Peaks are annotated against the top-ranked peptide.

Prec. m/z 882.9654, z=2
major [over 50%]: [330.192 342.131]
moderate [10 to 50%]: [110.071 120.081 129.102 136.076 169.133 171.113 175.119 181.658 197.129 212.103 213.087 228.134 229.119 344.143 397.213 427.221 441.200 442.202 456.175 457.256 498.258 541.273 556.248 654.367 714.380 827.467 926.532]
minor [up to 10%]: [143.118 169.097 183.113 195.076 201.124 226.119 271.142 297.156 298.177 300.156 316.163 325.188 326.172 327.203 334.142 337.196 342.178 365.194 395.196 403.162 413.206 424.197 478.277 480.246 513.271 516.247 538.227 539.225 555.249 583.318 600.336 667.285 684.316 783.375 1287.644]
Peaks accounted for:
- y1 +R, 175.119
- y5, 654.367
- y10, 1287.644
- b2 +IG, 171.113
- b3 +G, 228.134
- b4 +H, 365.194
- b5 +L, 478.277
- a2, 143.118
- a4, 337.196
- immonium H, 110.071
- immonium F, 120.081
Peptide: IGGHLLEEFDHQLTR (confidence 50%)
Observed mass: 1763.916 Da

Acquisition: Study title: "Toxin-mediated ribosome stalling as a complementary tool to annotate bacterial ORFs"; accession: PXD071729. The sample was prepared from Mycobacterium tuberculosis H37Rv. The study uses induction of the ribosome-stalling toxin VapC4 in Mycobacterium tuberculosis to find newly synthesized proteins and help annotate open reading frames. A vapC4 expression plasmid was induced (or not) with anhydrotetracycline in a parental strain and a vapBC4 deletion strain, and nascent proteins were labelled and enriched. The proteins had been digested by trypsin. MS/MS acquired on Orbitrap Eclipse.